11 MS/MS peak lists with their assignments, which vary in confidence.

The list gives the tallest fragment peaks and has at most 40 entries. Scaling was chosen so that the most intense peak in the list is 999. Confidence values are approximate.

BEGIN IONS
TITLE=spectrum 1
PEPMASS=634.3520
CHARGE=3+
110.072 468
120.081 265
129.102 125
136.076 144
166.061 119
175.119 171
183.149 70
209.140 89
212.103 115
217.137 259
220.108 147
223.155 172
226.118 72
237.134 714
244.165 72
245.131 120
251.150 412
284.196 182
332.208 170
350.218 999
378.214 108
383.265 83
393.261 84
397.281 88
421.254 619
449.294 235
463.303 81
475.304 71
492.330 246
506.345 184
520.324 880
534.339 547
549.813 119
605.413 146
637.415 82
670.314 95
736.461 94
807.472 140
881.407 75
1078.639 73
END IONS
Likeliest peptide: MLLSYSQN(deam)GGIVLLVHR (prob. 35%)
Neutral mass: 1900.034 Da
Assigned peaks: 175.119 is y1 | 637.415 is y5 | 1078.639 is y10 | 245.131 is b2 | 217.137 is a2 | 110.072 is H immonium | 136.076 is Y immonium

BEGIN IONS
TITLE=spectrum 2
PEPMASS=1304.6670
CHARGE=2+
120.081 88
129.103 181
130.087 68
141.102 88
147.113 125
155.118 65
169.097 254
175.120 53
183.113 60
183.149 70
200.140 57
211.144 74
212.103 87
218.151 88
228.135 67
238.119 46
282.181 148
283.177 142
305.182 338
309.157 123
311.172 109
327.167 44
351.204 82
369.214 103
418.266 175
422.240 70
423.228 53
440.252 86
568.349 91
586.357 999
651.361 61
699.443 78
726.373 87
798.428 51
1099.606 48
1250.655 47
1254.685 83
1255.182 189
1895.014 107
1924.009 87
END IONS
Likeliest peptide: AGT(ph)VPSRFPAGAGVNSMLNIPALSAK with an M+2 precursor (prob. 75%); AGTVPS(ph)RFPAGAGVNSMLNIPALSAK with an M+2 precursor (prob. 15%)
The fragments leave the site open.
Protein's organism: Neurospora crassa
Neutral mass: 2607.319 Da (M+2 peak)
Assigned peaks (first sequence): 147.113 is y1 | 218.151 is y2 | 305.182 is y3 | 418.266 is y4 | 586.357 is y6 | 699.443 is y7 | 1099.606 is y22²⁺ | 129.103 is y1-H2O | 130.087 is y1-NH3 | 200.140 is y2-H2O | 568.349 is y6-H2O | 212.103 is b3-H3PO4 | 311.172 is b4-H3PO4 | 651.361 is b7-H3PO4 | 798.428 is b8-H3PO4 | 1250.655 is b14-H3PO4 | 726.373 is b16-H3PO4²⁺ | 1254.685 is precursor-H3PO4²⁺ | 141.102 is int. PA-CO | 169.097 is int. PA | 183.149 is int. IP-CO | 211.144 is int. IP | 228.135 is int. LN | 282.181 is int. IPA | 369.214 is int. PALS | 440.252 is int. PALSA | 120.081 is F immonium | 1255.182 is precursor-H3PO4²⁺+i

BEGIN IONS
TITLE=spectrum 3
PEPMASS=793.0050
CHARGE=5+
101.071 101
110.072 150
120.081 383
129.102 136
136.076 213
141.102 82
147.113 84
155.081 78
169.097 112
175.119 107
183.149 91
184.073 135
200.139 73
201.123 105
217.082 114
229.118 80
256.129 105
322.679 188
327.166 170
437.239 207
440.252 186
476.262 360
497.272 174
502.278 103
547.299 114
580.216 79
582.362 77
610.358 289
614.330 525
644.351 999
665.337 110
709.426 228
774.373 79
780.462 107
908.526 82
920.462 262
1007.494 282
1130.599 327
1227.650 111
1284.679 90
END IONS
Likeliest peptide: RPTFYQVDITDEAGLDDVFSKHPDIDSVIHFAALK with an M+1 precursor (prob. 60%)
Neutral mass: 3959.989 Da (M+1 peak)
Assigned peaks: 147.113 is y1 | 502.278 is b4 | 665.337 is b5 | 1007.494 is b8 | 129.102 is y1-H2O | 101.071 is Q immonium | 110.072 is H immonium | 120.081 is F immonium | 136.076 is Y immonium

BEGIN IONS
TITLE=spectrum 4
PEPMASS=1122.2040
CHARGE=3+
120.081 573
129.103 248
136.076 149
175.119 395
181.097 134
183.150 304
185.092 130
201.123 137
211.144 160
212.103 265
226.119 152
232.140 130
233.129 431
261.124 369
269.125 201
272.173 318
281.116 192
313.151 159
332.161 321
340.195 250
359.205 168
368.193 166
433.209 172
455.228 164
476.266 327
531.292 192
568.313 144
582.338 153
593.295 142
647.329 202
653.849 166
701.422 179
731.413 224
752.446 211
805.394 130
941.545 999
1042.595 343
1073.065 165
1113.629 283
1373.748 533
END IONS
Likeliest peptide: LSPNGVSPGGVS(ph)PTDVMGNGSPYATPISLTASPR with an M+1 precursor (prob. 30%); LSPNGVS(ph)PGGVSPTDVMGNGSPYATPISLTASPR with an M+1 precursor (prob. 30%); LSPNGVSPGGVSPTDVMGNGS(ph)PYATPISLTASPR with an M+1 precursor (prob. 25%)
The fragments leave the site open.
Neutral mass: 3363.590 Da (M+1 peak)
Assigned peaks (first sequence): 175.119 is y1 | 272.173 is y2 | 359.205 is y3 | 531.292 is y5 | 731.413 is y7 | 941.545 is y9 | 1042.595 is y10 | 1113.629 is y11 | 1373.748 is y13 | 201.123 is b2 | 568.313 is b6 | 212.103 is int. PGG | 269.125 is int. PNG | 332.161 is int. PYA | 368.193 is int. PNGV | 433.209 is int. PYAT | 455.228 is int. PNGVS | 136.076 is Y immonium

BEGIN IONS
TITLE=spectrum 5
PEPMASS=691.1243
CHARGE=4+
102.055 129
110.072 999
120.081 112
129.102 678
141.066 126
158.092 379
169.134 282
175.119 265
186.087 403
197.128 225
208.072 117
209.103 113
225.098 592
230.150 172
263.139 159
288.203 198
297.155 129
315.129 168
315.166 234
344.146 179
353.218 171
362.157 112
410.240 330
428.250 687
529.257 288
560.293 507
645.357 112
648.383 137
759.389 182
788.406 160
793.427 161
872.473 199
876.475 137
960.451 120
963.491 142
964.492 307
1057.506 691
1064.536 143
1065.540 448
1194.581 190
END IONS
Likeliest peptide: SHHANVLIHPVVGLTKPGDIDHFTR with an M+1 precursor (prob. 90%)
PTMs: none
Theoretical neutral mass: 2759.4620 Da
Matched intensity: 58%
Protein's organism: Neurospora crassa
Neutral mass: 2760.468 Da (M+1 peak)
Assigned peaks: 175.119 is y1 | 560.293 is y4 | 788.406 is y6 | 960.451 is y8 | 1057.506 is y9 | 529.257 is y9²⁺ | 876.475 is y16²⁺ | 225.098 is b2 | 362.157 is b3 | 759.389 is b7 | 872.473 is b8 | 158.092 is y1-NH3 | 344.146 is b3-H2O | 169.134 is int. PV-CO | 186.087 is int. AN | 197.128 is int. PV | 209.103 is int. HA | 230.150 is int. TK | 353.218 is int. PVVG | 110.072 is H immonium | 120.081 is F immonium

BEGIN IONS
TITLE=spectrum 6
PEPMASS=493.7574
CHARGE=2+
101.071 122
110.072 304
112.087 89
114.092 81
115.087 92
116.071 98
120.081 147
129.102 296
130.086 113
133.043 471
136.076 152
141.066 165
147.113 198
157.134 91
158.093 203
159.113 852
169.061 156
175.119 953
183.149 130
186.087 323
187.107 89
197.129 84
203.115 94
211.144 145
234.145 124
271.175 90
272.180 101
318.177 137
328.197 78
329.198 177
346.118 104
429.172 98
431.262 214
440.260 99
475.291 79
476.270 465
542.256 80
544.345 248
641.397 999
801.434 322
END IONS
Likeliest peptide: ANC(cam)PIIE(me)R (prob. 90%)
PTMs: carbamidomethylation on C3 and methylation on E7
Theoretical neutral mass: 985.5015 Da
Mass error: -1.3 ppm
Matched intensity: 51%
Protein's organism: Neurospora crassa
Neutral mass: 985.500 Da
Assigned peaks: 175.119 is y1 | 318.177 is y2 | 431.262 is y3 | 544.345 is y4 | 641.397 is y5 | 801.434 is y6 | 186.087 is b2 | 346.118 is b3 | 169.061 is b2-NH3 | 158.093 is a2 | 183.149 is int. PI-CO | 211.144 is int. PI | 112.087 is R-NH3 immonium | 133.043 is C(cam) immonium

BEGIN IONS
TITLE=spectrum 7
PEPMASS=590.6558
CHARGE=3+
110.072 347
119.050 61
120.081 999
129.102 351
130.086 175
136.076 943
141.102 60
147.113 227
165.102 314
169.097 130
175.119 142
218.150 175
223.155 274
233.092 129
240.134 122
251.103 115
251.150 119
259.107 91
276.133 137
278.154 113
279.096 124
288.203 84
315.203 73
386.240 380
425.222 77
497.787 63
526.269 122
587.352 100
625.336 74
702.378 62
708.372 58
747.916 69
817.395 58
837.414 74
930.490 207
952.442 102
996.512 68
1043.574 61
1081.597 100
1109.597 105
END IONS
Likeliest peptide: FQTALERE(me)PNALPAAK (prob. 15%); FQTALE(me)REPNALPAAK (prob. 15%); FQTALER(me)EPNALPAAK (prob. 10%)
The fragments leave the site open.
Neutral mass: 1768.946 Da
Assigned peaks (first sequence): 147.113 is y1 | 218.150 is y2 | 386.240 is y4 | 747.916 is y14²⁺ | 276.133 is b2 | 129.102 is y1-H2O | 130.086 is y1-NH3 | 259.107 is b2-NH3 | 240.134 is int. PAA | 120.081 is F immonium

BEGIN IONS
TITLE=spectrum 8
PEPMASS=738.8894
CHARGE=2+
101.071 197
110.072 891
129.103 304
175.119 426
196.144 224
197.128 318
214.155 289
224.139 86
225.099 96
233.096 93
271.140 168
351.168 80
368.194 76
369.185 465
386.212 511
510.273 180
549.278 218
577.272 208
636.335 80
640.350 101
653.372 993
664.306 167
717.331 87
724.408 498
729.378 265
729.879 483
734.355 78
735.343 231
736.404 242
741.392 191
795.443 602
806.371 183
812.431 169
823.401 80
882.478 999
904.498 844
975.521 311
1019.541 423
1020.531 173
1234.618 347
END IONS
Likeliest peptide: QLSGAHSAAPGIPNR with an M+1 precursor (prob. 99%)
PTMs: none
Theoretical neutral mass: 1474.7641 Da
Matched intensity: 72%
Protein's organism: Neurospora crassa
Neutral mass: 1475.764 Da (M+1 peak)
Assigned peaks: 175.119 is y1 | 386.212 is y3 | 653.372 is y6 | 724.408 is y7 | 795.443 is y8 | 882.478 is y9 | 1019.541 is y10 | 510.273 is y10²⁺ | 1234.618 is y13 | 823.401 is b9 | 369.185 is y3-NH3 | 636.335 is y6-NH3 | 224.139 is b2-H2O | 368.194 is b4-H2O | 577.272 is b6-NH3 | 664.306 is b7-NH3 | 734.355 is b8-H2O | 735.343 is b8-NH3 | 806.371 is b9-NH3 | 101.071 is a1 | 214.155 is a2 | 729.378 is precursor-H2O²⁺ | 729.879 is precursor-NH3²⁺ | 225.099 is int. HS | 110.072 is H immonium

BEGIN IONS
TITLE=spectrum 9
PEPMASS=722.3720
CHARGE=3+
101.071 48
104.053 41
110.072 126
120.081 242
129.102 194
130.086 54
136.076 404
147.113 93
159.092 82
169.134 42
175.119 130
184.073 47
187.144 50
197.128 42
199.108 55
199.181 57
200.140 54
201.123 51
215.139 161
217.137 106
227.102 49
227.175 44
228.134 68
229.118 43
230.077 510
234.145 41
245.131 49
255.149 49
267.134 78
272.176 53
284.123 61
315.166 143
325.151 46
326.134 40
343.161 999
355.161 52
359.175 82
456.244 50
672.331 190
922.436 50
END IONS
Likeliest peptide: MLNIPPHESFLNVPVEGDR with an M+1 precursor (prob. 30%)
Neutral mass: 2164.094 Da (M+1 peak)
Assigned peaks: 175.119 is y1 | 672.331 is y6 | 245.131 is b2 | 359.175 is b3 | 217.137 is a2 | 104.053 is M immonium | 110.072 is H immonium | 120.081 is F immonium

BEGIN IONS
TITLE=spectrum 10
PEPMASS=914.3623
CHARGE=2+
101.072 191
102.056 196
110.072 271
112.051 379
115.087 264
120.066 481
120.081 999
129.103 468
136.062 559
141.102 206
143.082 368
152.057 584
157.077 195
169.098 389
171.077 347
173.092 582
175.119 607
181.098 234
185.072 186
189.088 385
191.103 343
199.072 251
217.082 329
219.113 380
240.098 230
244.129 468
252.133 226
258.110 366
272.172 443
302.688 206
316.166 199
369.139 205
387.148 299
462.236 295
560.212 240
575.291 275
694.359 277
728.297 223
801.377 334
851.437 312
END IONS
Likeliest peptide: unknown
Neutral mass: 1826.710 Da

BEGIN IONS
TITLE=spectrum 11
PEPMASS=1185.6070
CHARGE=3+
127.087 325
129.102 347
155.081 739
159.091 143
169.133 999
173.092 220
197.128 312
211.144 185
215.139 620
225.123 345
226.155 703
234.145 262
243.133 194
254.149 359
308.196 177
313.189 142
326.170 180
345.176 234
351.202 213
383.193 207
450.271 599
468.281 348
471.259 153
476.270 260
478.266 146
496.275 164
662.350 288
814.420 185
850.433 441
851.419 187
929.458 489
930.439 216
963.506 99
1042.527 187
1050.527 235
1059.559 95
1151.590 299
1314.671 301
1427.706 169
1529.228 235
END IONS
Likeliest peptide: ELGPVPPLYTLEDLKESEDLYTSISTWLESK with an M+2 precursor (prob. 90%)
PTMs: none
Theoretical neutral mass: 3551.7811 Da
Matched intensity: 49%
Protein's organism: Neurospora crassa
Neutral mass: 3553.799 Da (M+2 peak)
Assigned peaks: 234.145 is y2 | 476.270 is y4 | 662.350 is y5 | 850.433 is y7 | 963.506 is y8 | 1050.527 is y9 | 1151.590 is y10 | 1314.671 is y11 | 243.133 is b2 | 496.275 is b5 | 129.102 is y1-H2O | 345.176 is y3-H2O | 173.092 is y3-H2O²⁺ | 225.123 is b2-H2O | 478.266 is b5-H2O | 215.139 is a2 | 468.281 is a5 | 254.149 is int. GPV | 308.196 is int. PPL | 351.202 is int. GPVP | 471.259 is int. PPLY | 159.091 is W immonium

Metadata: Sample source (organism): Neurospora crassa. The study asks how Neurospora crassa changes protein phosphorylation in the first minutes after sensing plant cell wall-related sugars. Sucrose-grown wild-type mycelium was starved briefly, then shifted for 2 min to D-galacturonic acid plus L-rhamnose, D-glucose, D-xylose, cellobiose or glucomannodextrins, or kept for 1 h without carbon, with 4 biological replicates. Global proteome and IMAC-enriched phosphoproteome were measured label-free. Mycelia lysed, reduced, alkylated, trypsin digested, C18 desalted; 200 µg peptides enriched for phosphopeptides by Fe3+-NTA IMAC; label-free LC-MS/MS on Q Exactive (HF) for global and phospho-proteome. Digestion: trypsin.